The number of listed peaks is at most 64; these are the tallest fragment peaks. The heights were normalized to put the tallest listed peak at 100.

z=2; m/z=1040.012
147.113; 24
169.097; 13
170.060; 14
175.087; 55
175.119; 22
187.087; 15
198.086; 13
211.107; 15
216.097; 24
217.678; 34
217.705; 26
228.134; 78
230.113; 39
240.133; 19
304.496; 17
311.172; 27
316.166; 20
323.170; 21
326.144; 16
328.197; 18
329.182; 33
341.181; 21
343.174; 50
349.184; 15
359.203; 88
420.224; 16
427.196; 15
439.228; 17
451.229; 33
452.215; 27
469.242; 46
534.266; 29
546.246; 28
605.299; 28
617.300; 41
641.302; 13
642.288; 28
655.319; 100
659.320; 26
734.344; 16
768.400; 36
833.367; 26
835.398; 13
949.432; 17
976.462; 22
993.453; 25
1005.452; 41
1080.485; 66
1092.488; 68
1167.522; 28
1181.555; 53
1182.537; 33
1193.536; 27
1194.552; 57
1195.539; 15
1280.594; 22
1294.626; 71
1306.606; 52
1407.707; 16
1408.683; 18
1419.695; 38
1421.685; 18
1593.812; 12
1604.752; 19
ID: GSAGGVVEAAISYTGDVADPSR, probability 55%
Measured neutral mass: 2078.009 Da
Fragment annotation: 175.119: y1 | 198.086: b3-H2O | 216.097: b3 | 359.203: y3 | 1080.485: y10 | 1167.522: y11 | 1280.594: y12

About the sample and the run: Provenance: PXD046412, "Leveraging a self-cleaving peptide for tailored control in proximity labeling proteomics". Organism of origin: Homo sapiens. The sample: material: cells; extract: streptavidin pull-down of biotinylated proteins. Enzyme used for proteolysis: trypsin. Data acquired on Q Exactive HF. Processing: isotope clusters collapsed and converted to charge 1; other peaks left as measured.